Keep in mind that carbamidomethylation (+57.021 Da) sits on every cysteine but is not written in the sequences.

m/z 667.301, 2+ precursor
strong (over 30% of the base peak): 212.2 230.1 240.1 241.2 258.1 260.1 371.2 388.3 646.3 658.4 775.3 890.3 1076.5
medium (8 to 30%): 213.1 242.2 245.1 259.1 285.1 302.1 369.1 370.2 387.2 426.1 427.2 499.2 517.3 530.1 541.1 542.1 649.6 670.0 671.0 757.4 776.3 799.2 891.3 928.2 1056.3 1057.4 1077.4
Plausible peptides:
  QEWDEEEQLK	99%
Mods: none; Molecular formula: C57H84N14O23; Calculated mass: 1332.5834 Da; Intensity explained: 75%; Bonds covered: 6 of 9; Organism: Bacillus subtilis; Observed mass: 1332.587 Da; Residues whose order the peaks leave open: Q1-E2, E7-Q8, L9-K10
Peaks accounted for: 230.1 a2, 240.1 b2-H2O, 258.1 b2, 260.1 y2, 370.2 y3-H2O, 371.2 y3-NH3, 388.3 y3 or y6(2+), 426.1 b3-H2O, 427.2 b3-NH3, 499.2 y4-H2O, 517.3 y4, 541.1 b4-H2O, 542.1 b4-NH3, 646.3 y5, 658.4 precursor-H2O(2+), 757.4 y6-H2O, 775.3 y6, 776.3 y6 iso1, 799.2 b6-H2O, 890.3 y7, 891.3 y7 iso1, 928.2 b7-H2O, 1056.3 b8-H2O, 1057.4 b8-H2O iso1, 1076.5 y8, 1077.4 y8 iso1

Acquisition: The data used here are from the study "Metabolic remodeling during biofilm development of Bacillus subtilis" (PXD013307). This one is from Bacillus subtilis subsp. subtilis NCIB 3610 = ATCC 6051 = DSM 10. Sample details: strain: NCIB 3610; material: pellicle biofilm cells; time: 32 h. Protease: trypsin. Ions fragmented via HCD. MS2 resolution: low (0.5 m/z tolerance).